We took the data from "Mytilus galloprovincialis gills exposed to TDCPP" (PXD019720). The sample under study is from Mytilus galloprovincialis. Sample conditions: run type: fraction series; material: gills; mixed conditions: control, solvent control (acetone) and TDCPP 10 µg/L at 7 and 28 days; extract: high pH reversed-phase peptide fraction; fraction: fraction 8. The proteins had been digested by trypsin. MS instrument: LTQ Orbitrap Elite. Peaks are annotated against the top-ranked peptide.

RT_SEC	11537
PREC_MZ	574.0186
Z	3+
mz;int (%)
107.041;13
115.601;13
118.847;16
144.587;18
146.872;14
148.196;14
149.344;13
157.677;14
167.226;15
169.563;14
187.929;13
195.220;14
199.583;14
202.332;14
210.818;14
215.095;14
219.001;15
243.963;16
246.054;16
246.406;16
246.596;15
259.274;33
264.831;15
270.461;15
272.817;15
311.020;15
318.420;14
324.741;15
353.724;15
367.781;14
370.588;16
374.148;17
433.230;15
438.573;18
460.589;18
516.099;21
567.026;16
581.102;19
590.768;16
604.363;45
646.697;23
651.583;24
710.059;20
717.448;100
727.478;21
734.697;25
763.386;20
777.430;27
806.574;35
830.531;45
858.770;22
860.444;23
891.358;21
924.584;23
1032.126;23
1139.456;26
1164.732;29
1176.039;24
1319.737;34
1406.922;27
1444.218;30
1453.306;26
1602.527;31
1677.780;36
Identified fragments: 777.430 = y5, 604.363 = b3 +(+229.16)-NFI, 717.448 = b4 +L, 830.531 = b5 +L
Ranked matches:
- (+229.16)-NFILLITGQDK(+229.16) (confidence 90%)
Modifications: a TMT 6/10/11-plex tag on the N-terminus and a TMT 6/10/11-plex tag on K11
Elemental formula: C74[13C]8H136N16[15N]2O21
Intensity explained: 16%
Bond coverage: 4 of 10
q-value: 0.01